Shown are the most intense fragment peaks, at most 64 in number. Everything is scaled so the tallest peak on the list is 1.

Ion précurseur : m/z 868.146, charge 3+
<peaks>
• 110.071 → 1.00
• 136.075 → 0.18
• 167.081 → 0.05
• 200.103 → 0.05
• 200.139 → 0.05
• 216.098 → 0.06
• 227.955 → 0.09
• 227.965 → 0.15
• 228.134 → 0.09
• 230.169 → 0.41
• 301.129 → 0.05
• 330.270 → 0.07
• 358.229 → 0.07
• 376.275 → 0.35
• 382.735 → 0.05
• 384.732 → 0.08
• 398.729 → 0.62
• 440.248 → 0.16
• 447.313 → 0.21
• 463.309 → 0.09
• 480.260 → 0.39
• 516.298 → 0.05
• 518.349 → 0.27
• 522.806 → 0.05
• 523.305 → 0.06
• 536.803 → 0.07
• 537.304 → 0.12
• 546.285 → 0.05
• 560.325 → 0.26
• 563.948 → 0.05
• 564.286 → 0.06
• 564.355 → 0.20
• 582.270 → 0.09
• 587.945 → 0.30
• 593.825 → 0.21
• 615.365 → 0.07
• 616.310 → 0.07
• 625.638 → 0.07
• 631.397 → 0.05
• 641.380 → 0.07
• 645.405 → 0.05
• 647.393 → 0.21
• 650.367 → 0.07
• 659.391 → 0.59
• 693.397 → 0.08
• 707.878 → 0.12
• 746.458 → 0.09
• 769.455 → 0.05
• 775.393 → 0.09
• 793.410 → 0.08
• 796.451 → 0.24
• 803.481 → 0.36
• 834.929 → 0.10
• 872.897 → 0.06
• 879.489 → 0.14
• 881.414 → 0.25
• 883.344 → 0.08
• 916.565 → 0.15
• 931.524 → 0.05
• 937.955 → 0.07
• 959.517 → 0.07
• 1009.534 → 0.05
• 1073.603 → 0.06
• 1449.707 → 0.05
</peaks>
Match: (+229.16)-QTTVHYLNLDGNTLGVEAAK(+229.16) (0.99)
Molecular formula: C109[13C]8H190N28[15N]2O36 | Bond coverage: 17 of 19 | Measured neutral mass: 2601.416 Da | Order taken from the database: G11-N12
Peak assignments: 110.071 is imm. H, 136.075 is imm. Y, 200.139 is internal-LN-CO, 216.098 is internal-NT, 228.134 is internal-LN, 230.169 is cleaved tag, 301.129 is internal-HY, 358.229 is b_1+, 376.275 is y_1+, 398.729 is b_5++, 447.313 is y_2+, 480.260 is b_6++, 518.349 is y_3+, 536.803 is b_7++, 560.325 is b_3+, 593.825 is b_8++, 631.397 is a_4+, 641.380 is b_4-H2O+, 647.393 is y_4+, 650.367 is b_9++, 659.391 is b_4+, 707.878 is b_10++, 746.458 is y_5+, 793.410 is b_12++, 796.451 is b_5+, 803.481 is y_6+, 834.929 is b_13-H2O++, 916.565 is y_7+, 931.524 is a_6+, 959.517 is b_6+

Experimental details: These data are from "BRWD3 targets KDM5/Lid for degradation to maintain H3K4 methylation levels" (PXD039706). Sample source (organism): Drosophila melanogaster. Sample details: material: embryos; time: 18-24 h after egg laying; extract: anti-HA immunoprecipitation; mixed conditions: BRWD3-HA IP and Oregon-R control IP, 3 replicates each. The digest was prepared with trypsin. Acquired on Orbitrap Fusion with HCD.